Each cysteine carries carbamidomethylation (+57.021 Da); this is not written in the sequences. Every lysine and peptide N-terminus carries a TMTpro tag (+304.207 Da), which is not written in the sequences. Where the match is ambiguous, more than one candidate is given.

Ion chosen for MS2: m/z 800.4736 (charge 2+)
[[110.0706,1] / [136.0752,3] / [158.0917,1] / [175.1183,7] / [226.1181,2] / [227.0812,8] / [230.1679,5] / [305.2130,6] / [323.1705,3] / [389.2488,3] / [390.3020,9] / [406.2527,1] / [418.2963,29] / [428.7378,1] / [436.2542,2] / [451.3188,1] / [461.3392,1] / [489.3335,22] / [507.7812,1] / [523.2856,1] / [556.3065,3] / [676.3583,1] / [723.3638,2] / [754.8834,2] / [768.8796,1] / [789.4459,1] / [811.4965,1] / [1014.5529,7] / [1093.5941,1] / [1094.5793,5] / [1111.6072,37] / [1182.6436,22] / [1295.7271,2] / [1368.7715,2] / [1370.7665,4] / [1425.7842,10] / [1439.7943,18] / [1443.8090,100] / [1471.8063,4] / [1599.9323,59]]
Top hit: LAPPQISAETLR
How sure: 0.99
PTMs: only the fixed ones
Elemental formula: C65[13C]7H123N17[15N]2O21
Calculated monoisotopic mass: 1598.9316 Da
Precursor mass error: +0.6 ppm
Cleavages seen: 7 of 11
Measured neutral mass: 1598.933 Da
Matched peaks: y1-NH3 = 158.0917, y1 = 175.1183, intact tag = 305.2130, PPQ internal = 323.1705, y3 = 389.2488, a1 = 390.3020, b1 = 418.2963, PPQI internal = 436.2542, a2 = 461.3392, b2 = 489.3335, y9++ = 507.7812, PPQIS internal = 523.2856, y10++ = 556.3065, y6 = 676.3583, y7 = 789.4459, b5 = 811.4965, y9 = 1014.5529, y10-H2O = 1093.5941, y10-NH3 = 1094.5793, y10 = 1111.6072, y11 = 1182.6436, precursor = 1599.9323

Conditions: The proteins had been digested by trypsin. Measurements were performed with Orbitrap Exploris 480 as the instrument. Peaks come from MaxQuant's processed lists, in which most multiply charged fragments are given as 1+.